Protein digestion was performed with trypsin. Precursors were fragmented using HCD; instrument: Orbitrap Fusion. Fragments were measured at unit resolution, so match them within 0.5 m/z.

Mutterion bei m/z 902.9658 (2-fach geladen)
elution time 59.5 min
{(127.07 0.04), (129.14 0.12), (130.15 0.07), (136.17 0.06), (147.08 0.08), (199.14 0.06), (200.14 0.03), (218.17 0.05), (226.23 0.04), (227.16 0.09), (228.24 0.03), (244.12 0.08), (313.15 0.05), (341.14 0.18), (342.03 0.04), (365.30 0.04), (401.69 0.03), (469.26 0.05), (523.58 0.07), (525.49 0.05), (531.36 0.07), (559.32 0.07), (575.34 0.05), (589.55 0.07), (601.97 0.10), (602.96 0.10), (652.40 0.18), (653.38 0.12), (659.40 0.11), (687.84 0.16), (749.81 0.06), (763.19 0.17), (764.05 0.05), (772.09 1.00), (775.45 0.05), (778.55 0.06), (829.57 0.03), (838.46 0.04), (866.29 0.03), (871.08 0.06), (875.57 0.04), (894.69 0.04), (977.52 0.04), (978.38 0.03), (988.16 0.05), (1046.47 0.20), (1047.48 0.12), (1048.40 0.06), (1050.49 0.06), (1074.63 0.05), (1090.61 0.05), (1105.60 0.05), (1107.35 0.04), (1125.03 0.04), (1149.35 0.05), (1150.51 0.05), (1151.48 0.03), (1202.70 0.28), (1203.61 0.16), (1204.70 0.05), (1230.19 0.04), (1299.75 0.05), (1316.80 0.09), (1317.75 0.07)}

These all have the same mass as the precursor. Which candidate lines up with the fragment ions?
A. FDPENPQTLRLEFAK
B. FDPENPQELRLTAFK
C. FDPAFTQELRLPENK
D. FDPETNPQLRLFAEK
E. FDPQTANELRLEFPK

Answer: A
Per candidate, the matched b and y ions number 12 for A, 10 for B, 6 for C, 5 for D and 7 for E.

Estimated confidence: high
Peak labels: 129.14 is y1-H2O; 147.08 is y1; 218.17 is y2; 365.30 is y3; 575.34 is a5; 601.97 is y10++; 763.19 is y6 or y13-H2O++; 772.09 is y13++; 829.57 is y14++; 977.52 is y8; 978.38 is y8 iso1; 1105.60 is y9; 1202.70 is y10; 1203.61 is y10 iso1; 1299.75 is y11-NH3; 1316.80 is y11; 1317.75 is y11 iso1